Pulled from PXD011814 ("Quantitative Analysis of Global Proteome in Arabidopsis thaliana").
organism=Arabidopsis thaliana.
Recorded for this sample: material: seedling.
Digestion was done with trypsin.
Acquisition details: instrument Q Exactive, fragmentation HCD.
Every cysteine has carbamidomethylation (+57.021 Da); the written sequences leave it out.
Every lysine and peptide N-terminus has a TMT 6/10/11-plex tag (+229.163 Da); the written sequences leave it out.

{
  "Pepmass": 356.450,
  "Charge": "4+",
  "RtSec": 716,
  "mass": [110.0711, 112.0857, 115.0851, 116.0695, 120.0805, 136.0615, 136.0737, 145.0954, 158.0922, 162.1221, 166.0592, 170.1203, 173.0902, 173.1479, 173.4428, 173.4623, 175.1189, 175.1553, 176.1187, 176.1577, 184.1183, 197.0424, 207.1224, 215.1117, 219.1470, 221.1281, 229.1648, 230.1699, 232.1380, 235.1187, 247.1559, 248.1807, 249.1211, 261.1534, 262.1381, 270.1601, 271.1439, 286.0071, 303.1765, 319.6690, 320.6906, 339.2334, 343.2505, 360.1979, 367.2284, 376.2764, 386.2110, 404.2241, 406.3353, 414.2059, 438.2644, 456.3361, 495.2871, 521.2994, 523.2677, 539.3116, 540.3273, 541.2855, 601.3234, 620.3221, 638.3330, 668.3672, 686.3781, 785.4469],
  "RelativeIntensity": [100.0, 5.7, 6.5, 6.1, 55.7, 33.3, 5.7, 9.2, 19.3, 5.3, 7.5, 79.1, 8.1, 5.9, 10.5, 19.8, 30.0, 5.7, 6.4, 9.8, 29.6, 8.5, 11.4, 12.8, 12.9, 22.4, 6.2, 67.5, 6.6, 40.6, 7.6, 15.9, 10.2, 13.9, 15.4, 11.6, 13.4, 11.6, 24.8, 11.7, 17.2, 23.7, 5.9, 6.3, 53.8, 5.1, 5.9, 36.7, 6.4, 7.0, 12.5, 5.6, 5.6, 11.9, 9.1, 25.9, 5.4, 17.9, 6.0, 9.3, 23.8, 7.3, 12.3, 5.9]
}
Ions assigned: 110.0711 -> Imm-H, 112.0857 -> Imm-R-NH3, 120.0805 -> Imm-F, 145.0954 -> int. AT-CO, 158.0922 -> y1-NH3, 173.0902 -> int. AT, 175.1189 -> y1, 184.1183 -> b1(2+), 207.1224 -> int. PH-CO, 215.1117 -> y2-NH3, 221.1281 -> int. TF-CO, 230.1699 -> intact tag, 232.1380 -> y2, 235.1187 -> int. PH, 249.1211 -> int. TF, 261.1534 -> b3-H2O(2+), 262.1381 -> y5-H2O(2+), 270.1601 -> b3(2+), 271.1439 -> y5(2+), 303.1765 -> y3, 319.6690 -> y6(2+), 339.2334 -> a1, 360.1979 -> y7-H2O(2+), 367.2284 -> b1, 386.2110 -> y4-H2O, 404.2241 -> y4, 438.2644 -> b2, 521.2994 -> b3-H2O, 523.2677 -> y5-H2O, 539.3116 -> b3, 541.2855 -> y5, 620.3221 -> y6-H2O, 638.3330 -> y6, 668.3672 -> b4-H2O, 686.3781 -> b4, 785.4469 -> b5
Shortlist:
1. HATFVPHTAGR, probability 99%
Molecular formula: C61[13C]4H100N19[15N]O16; Bonds covered: 10 of 10; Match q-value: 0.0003; Observed mass: 1421.771 Da; Residues the ladder does not order: none